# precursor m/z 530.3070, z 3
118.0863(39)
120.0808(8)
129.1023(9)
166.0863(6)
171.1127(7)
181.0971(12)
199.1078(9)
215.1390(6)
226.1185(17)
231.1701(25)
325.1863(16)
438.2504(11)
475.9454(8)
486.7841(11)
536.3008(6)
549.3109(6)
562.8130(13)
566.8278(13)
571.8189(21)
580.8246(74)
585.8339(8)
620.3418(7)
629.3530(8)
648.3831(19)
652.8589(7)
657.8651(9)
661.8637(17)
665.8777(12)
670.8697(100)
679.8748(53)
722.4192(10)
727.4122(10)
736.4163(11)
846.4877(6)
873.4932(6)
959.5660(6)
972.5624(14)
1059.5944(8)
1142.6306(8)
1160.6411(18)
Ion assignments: 118.0863 y1, 171.1127 int. TP-CO, 181.0971 int. TP-H2O, 199.1078 int. TP, 215.1390 int. TL, 226.1185 int. PQ, 231.1701 y2, 325.1863 int. VPQ, 486.7841 b8²⁺, 549.3109 b4, 571.8189 b10-H2O²⁺, 580.8246 b10²⁺, 620.3418 b11-H2O²⁺, 629.3530 b11²⁺, 648.3831 b5, 670.8697 b12-H2O²⁺, 679.8748 b12²⁺, 736.4163 b13²⁺, 873.4932 b7, 972.5624 b8, 1059.5944 b9, 1142.6306 b10-H2O, 1160.6411 b10
Assignment: YTRKVPQVSTPTLV
Estimated confidence: 99%
Alternative assignments: none close
PTMs: none | Precursor mass error: +0.5 ppm | Explained intensity: 76% | Backbone bonds with an ion: 9 of 13 | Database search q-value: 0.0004 | Measured neutral mass: 1587.899 Da | Stretches of unproven order: Y1-K4, P6-Q7

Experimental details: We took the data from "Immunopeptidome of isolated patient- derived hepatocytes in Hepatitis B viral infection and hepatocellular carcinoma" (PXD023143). The sample was taken from Homo sapiens. Sample conditions: extract: HLA-I bound peptides (immunoprecipitation). The experiment did not involve protease digestion of the sample. The spectra come from Orbitrap Fusion Lumos, and fragmentation was by HCD.